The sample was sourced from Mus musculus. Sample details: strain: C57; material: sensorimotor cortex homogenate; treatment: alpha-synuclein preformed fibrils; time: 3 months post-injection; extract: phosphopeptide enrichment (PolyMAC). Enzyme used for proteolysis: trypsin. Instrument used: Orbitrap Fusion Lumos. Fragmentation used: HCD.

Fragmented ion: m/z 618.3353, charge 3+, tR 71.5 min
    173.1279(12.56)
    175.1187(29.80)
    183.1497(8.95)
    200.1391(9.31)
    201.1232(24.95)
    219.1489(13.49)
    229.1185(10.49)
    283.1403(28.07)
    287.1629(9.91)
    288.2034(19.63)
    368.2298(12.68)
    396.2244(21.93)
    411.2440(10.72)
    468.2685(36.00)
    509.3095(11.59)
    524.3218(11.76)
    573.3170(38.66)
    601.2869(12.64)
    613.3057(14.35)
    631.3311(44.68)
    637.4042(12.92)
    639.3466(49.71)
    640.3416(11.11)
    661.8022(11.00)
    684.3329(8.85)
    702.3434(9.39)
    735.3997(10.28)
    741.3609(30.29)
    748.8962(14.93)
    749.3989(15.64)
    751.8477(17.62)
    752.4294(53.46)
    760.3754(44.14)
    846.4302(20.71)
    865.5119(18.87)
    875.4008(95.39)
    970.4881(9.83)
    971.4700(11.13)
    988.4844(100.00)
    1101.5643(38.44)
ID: DLKPANILLDEYGHVR
Estimated confidence: almost certain
Alternatives: none
Mods: none
Molecular formula: C83H133N23O25
Explained intensity: 68%
Backbone bonds with an ion: 11 of 15
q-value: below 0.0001
Protein's organism: Mus musculus
Observed mass: 1851.984 Da
What each peak is: y1 at 175.1187, a2 at 201.1232, b2 at 229.1185, internal PAN at 283.1403, internal PANI at 396.2244, y3 at 411.2440, y4 at 468.2685, internal PANIL at 509.3095, y5 at 631.3311, b6 at 639.3466, b7-NH3 at 735.3997, y13++ at 748.8962, y13++ 13C at 749.3989, b7 at 752.4294, y6 at 760.3754, b8 at 865.5119, y7 at 875.4008, y8 at 988.4844, y9 at 1101.5643